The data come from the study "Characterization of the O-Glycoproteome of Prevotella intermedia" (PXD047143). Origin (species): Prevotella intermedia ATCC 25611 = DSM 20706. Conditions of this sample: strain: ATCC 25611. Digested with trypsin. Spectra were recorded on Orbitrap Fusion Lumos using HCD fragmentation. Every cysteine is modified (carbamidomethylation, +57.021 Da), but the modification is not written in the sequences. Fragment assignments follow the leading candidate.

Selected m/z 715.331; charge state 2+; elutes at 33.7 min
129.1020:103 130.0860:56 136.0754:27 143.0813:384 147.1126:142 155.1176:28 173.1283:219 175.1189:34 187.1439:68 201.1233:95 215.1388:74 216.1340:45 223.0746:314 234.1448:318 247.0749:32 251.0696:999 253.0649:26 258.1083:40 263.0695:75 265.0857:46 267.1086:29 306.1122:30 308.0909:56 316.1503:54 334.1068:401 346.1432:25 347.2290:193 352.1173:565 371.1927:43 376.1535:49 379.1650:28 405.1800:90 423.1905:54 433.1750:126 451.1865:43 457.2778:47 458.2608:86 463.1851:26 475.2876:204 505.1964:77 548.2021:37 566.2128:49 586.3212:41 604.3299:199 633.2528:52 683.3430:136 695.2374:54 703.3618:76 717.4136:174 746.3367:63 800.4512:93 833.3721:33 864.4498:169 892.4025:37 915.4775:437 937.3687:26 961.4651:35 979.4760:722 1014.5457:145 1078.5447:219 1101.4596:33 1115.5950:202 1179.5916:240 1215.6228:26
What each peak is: 147.1126 y1 | 234.1448 y2 | 347.2290 y3 | 475.2876 y4 | 604.3299 y5 | 717.4136 y6 | 864.4498 y7 | 979.4760 y8 | 1078.5447 y9 | 1179.5916 y10 | 251.0696 b2 | 352.1173 b3 | 451.1865 b4 | 566.2128 b5 | 129.1020 y1-H2O | 130.0860 y1-NH3 | 216.1340 y2-H2O | 457.2778 y4-H2O | 458.2608 y4-NH3 | 586.3212 y5-H2O | 800.4512 y7-CH4SO | 915.4775 y8-CH4SO | 961.4651 y8-H2O | 1014.5457 y9-CH4SO | 1115.5950 y10-CH4SO | 334.1068 b3-H2O | 433.1750 b4-H2O | 548.2021 b5-H2O | 695.2374 b6-H2O | 937.3687 b8-H2O | 223.0746 a2 | 423.1905 a4 | 173.1283 int. TV-CO | 201.1233 int. TV | 247.0749 int. M[Dioxidation]T-H2O | 258.1083 int. EQ | 263.0695 int. DM[Oxidation] | 265.0857 int. M[Dioxidation]T | 316.1503 int. TVD | 371.1927 int. LEQ | 376.1535 int. DM[Oxidation]L | 463.1851 int. TVDM[Oxidation] | 505.1964 int. DM[Oxidation]LE
Possible identities:
1. SM[Dioxidation]TVDM[Oxidation]LEQLSK 0.85
Mods: dioxidation on M2 and oxidation on M6; Matched intensity: 84%; Backbone bonds with an ion: 10 of 11; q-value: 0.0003; Measured neutral mass: 1428.647 Da